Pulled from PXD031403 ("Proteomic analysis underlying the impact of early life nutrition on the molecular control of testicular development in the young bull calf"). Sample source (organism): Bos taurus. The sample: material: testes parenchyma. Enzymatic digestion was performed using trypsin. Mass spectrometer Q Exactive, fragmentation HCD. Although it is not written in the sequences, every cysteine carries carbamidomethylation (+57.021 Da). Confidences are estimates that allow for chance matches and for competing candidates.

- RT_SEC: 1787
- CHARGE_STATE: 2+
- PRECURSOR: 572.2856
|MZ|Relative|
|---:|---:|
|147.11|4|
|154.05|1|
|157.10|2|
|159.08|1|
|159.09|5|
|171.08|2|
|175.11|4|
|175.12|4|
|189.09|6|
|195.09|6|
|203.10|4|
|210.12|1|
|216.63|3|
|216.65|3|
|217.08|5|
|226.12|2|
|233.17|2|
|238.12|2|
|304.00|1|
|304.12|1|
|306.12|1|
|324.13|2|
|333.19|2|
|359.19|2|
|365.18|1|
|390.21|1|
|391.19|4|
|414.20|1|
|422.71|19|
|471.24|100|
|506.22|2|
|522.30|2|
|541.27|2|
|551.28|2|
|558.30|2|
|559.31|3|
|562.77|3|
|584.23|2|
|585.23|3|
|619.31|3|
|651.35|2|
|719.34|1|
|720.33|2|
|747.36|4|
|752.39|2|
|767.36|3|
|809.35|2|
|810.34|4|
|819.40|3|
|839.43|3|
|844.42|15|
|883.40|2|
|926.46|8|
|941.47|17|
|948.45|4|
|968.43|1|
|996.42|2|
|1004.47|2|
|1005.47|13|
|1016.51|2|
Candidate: TTPPQLDTDR [0.99]
Molecular formula: C47H78N14O19; Matched intensity: 63%; Bonds covered: 7 of 9; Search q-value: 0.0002; Precursor neutral mass: 1142.557 Da
Annotated peaks:
* 175.12 = y(1)
* 391.19 = y(3)
* 506.22 = y(4)
* 619.31 = y(5)
* 747.36 = y(6)
* 844.42 = y(7)
* 422.71 = y(7)++
* 941.47 = y(8)
* 471.24 = y(8)++
* 203.10 = b(2)
* 365.18 = y(6)-H2O++
* 414.20 = y(7)-NH3++
* 175.11 = a(2)
* 189.09 = internal DT-CO
* 217.08 = internal DT
* 226.12 = internal PQ
* 551.28 = internal PPQLD